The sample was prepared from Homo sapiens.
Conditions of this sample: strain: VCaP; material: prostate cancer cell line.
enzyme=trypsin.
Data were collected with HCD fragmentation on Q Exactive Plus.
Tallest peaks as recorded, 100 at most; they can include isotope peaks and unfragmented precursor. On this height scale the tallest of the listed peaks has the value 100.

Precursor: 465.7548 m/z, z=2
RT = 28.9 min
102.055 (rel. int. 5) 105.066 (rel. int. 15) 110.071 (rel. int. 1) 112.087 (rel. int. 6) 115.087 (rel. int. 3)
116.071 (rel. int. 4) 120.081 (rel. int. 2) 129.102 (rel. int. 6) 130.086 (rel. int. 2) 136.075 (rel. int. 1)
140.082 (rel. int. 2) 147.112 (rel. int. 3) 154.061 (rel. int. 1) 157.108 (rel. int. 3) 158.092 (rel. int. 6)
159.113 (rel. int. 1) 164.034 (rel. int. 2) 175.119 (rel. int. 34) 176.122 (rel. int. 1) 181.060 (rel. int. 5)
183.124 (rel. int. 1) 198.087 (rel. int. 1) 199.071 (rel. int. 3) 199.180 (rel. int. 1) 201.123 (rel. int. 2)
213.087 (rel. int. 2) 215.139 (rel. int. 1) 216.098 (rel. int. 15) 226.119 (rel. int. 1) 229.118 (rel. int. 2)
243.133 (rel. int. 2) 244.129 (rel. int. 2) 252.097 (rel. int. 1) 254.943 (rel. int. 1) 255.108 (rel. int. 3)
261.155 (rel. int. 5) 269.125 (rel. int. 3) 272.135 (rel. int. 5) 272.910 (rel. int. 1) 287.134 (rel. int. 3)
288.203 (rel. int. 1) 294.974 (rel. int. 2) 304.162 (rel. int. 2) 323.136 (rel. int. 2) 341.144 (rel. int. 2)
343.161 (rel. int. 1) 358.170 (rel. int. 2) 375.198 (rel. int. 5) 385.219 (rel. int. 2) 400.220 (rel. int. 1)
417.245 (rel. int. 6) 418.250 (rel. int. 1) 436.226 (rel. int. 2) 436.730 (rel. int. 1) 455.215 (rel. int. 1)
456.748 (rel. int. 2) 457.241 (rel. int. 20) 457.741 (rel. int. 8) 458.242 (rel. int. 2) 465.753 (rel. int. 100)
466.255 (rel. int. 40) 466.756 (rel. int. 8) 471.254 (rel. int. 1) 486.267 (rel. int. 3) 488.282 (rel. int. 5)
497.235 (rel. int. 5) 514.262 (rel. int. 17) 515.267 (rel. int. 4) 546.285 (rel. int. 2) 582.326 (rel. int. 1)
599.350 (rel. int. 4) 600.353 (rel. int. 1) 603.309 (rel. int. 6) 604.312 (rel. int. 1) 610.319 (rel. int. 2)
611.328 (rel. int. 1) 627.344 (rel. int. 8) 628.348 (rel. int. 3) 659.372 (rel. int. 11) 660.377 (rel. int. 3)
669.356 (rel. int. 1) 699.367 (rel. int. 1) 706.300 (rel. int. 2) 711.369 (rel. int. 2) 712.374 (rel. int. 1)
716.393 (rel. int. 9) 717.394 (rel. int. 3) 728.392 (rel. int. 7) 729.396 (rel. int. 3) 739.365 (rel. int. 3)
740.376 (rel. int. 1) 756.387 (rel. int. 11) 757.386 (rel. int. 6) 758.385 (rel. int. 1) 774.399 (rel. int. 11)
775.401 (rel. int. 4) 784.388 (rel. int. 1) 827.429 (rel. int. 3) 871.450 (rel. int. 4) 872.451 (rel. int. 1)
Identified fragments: 175.12 = y1 +R | 304.16 = y2 +E | 417.25 = y3 +I | 546.29 = y4 +E | 659.37 = y5 +L | 774.40 = y6 +D | 272.14 = b2 +RD | 385.22 = b3 +L | 514.26 = b4 +E | 627.34 = b5 +I | 756.39 = b6 +E | 157.11 = y1-H2O | 158.09 = y1-NH3 | 287.13 = y2-NH3 | 400.22 = y3-NH3 | 255.11 = b2-NH3 | 497.24 = b4-NH3 | 610.32 = b5-NH3 | 739.37 = b6-NH3 | 486.27 = a4 | 599.35 = a5 | 728.39 = a6 | 456.75 = precursor-H2O^2+ | 457.24 = precursor-NH3^2+ | 465.75 = precursor^2+ | 201.12 = internal DL-CO | 215.14 = internal LE-CO | 229.12 = internal DL | 243.13 = internal LE | 102.06 = immonium E | 112.09 = immonium R-NH3 | 176.12 = y1 isotope | 418.25 = y3 isotope | 457.74 = precursor-NH3^2+ isotope | 458.24 = precursor-NH3^2+ 2nd isotope | 466.26 = precursor^2+ isotope | 466.76 = precursor^2+ 2nd isotope | 515.27 = b4 isotope | 600.35 = a5 isotope | 611.33 = b5-NH3 isotope | 628.35 = b5 isotope | 660.38 = y5 isotope | 729.40 = a6 isotope | 757.39 = b6 isotope | 758.39 = b6 2nd isotope | 775.40 = y6 isotope
What it could be:
- RDLEIER (95%)
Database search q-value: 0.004
Precursor neutral mass: 929.495 Da
Order not fixed by the main ion series: none